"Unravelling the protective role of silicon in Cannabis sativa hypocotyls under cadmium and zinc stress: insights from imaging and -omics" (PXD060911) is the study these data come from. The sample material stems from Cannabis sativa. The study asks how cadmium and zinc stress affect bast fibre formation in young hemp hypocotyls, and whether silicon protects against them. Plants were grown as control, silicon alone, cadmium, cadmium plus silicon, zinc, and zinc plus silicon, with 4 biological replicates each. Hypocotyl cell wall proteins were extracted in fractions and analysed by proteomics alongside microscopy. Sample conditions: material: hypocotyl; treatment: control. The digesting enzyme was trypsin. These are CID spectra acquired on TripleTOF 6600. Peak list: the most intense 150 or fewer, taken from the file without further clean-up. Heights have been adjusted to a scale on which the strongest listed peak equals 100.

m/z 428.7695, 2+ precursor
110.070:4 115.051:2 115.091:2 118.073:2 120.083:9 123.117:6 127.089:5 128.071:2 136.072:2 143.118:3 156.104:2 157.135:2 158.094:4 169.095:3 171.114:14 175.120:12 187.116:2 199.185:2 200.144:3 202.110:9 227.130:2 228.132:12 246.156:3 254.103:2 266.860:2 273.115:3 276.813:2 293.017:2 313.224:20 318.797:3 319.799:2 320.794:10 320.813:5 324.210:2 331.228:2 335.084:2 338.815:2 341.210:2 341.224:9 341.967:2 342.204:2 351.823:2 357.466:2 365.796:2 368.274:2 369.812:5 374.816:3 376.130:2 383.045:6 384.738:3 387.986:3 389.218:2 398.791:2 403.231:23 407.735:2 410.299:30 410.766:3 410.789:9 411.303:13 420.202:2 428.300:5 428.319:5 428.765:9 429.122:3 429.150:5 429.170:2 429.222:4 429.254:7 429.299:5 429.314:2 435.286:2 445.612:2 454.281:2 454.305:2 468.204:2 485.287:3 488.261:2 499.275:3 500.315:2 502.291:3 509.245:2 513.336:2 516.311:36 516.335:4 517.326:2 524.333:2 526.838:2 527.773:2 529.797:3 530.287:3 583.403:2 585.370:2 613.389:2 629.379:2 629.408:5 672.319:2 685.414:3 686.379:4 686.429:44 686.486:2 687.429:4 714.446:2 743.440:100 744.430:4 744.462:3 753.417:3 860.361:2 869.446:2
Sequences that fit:
  LGGLLLDR (prob. 0.98)
Calculated mass: 855.5178 Da
Precursor error: +7.7 ppm
Matched intensity: 50%
Backbone bonds with an ion: 6 of 7
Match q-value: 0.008
Order not fixed by the main ion series: L6-D7
Peak assignments:
y7+ 743.440
y6+ 686.429
y4+ 516.311
y3+ 403.231
a4+ 313.224
b2+ 171.114
y1+ 175.120
b3+ 228.132
b4+ 341.224
prec++ 428.765
y5+ 629.408
y1-NH3+ 158.094
y6+ isotope 687.429
y7+ isotope 744.430
a2+ 143.118
a3+ 200.144
y2-NH3+ 273.115
y4-NH3+ 499.275
int. GG 115.051
int. LLD 342.204
b5+ 454.305